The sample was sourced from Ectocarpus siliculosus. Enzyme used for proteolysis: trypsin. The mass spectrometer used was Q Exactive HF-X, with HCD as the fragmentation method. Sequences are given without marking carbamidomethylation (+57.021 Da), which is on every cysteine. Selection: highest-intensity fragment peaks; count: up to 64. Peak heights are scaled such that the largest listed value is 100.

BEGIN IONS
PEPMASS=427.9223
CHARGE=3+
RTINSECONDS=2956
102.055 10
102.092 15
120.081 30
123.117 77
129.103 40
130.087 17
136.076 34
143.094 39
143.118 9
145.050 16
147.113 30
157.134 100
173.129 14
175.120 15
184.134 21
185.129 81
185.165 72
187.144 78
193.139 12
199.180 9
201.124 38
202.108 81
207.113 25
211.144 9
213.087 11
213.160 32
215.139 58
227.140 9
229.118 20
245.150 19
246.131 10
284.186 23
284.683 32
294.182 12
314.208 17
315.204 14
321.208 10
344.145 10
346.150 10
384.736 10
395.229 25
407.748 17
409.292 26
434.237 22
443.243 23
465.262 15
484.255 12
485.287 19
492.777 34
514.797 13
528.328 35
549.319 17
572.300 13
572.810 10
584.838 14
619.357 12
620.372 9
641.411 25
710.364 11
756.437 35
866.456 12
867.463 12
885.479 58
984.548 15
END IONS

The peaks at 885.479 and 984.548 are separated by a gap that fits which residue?
The gap comes to 99.069. The residue that fits is valine (V), residue mass 99.068.

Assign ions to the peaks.
y1+ +K	147.113
y3+ +PA	315.204
y5+ +GR	528.328
y6+ +L	641.411
y6++	321.208
y7+ +D	756.437
y8+ +E	885.479
y8++	443.243
y9+ +V	984.548
y9++	492.777
y10++ +L	549.319
y11++ +A	584.838
b2+ +LA	185.129
y1-H2O+	129.103
y1-NH3+	130.087
y2-NH3+	201.124
y8-H2O+	867.463
y8-H2O++	434.237
a2+	157.134
int. VED	344.145
E immonium	102.055

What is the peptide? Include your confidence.
1. LALVEDLGRPAK: 99%

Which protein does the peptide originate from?
Uncharacterized protein (Esi_0220_0016, D8LIM4), residues 36 to 47.

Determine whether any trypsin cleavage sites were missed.
No missed sites.